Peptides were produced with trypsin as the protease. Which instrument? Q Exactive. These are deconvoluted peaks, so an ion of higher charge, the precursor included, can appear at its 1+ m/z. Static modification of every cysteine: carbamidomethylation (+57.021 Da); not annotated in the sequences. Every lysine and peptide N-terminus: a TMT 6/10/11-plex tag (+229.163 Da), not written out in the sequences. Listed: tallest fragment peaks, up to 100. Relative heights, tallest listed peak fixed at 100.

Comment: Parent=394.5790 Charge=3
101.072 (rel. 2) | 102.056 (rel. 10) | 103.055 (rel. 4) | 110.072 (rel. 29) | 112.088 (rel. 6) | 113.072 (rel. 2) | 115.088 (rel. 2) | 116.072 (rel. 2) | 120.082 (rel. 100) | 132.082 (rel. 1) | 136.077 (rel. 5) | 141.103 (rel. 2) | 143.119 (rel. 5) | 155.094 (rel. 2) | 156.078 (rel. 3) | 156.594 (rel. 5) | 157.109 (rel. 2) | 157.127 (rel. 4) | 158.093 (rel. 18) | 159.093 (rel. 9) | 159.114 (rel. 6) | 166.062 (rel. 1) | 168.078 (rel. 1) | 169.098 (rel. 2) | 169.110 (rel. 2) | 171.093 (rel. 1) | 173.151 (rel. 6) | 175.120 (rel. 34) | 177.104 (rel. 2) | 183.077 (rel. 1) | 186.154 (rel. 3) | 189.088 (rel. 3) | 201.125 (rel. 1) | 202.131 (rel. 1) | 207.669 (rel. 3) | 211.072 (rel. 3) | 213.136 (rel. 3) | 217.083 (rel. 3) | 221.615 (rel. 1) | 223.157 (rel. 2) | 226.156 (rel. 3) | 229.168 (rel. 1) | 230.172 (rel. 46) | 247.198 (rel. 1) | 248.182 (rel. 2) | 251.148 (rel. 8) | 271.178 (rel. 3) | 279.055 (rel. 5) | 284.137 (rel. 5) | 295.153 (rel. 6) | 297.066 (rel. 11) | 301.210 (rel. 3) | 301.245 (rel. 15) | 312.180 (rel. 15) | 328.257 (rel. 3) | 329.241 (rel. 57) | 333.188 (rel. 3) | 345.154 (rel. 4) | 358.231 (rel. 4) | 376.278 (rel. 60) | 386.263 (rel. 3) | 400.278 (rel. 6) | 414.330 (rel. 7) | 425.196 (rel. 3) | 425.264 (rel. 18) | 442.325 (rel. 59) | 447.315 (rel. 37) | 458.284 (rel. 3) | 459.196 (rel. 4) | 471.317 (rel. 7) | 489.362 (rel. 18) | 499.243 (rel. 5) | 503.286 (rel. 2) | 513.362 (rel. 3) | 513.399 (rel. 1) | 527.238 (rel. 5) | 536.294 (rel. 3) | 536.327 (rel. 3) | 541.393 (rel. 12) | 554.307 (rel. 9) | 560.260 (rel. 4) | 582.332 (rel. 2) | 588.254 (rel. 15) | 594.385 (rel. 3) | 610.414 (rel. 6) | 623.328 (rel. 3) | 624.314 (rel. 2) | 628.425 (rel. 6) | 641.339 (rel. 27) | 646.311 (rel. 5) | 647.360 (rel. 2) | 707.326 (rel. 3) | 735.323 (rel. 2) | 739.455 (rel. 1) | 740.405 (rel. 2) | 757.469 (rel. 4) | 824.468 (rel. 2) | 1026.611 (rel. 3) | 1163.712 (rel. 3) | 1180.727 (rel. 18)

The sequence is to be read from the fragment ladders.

Given a precursor m/z of 394.5790 and a charge of 3+, the neutral mass equals 1180.715 Da.

Series: y; read from: C-terminus; start: water plus a proton (19.018):
y1 175.120: +156.102 = R
y2 312.180: +137.060 = H
y3 425.264: +113.084 = L/I
y4 554.307: +129.043 = possibly E
y5 641.339: +87.032 = S
y6 740.405: +99.066 = V
The last y ion falls 441.32 short of MH+, which corresponds to maybe L/I + V, after taking off the terminal +229.16; order not shown

b ions in order from the N-terminus, measured from a proton (1.007):
b1 329.241: +328.234 = V with the terminal +229.16
b2 442.325: +113.084 = L/I
b3 541.393: +99.068 = V
b4 628.425: +87.032 = S
b5 757.469: +129.044 = possibly E
From the last b ion to the whole peptide (MH+ - H2O): 406.24 = an unassigned stretch

Partial sequence: VLVS<129.044>LHR. I and L are not distinguished.

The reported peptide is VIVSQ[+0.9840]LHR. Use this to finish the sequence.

The gap of 129.044 is Q[+0.9840], calculated 129.043.
The whole peptide comes to 1180.713 Da, against 1180.715 measured.

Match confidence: 99%
Assignments: imm H = 110.072; imm R-NH3 = 112.088; y2++ = 156.594; y1-H2O+ = 157.109; y1-NH3+ = 158.093; y1+ = 175.120; y3++ = 213.136; intact tag = 230.172; y2-NH3+ = 295.153; a1+ = 301.245; y2+ = 312.180; b1+ = 329.241; a2+ = 414.330; y3+ = 425.264; b2+ = 442.325; a3+ = 513.399; y4-H2O+ = 536.294; b3+ = 541.393; y4+ = 554.307; b4-H2O+ = 610.414; y5-H2O+ = 623.328; y5-NH3+ = 624.314; b4+ = 628.425; y5+ = 641.339; b5-H2O+ = 739.455; y6+ = 740.405; b5+ = 757.469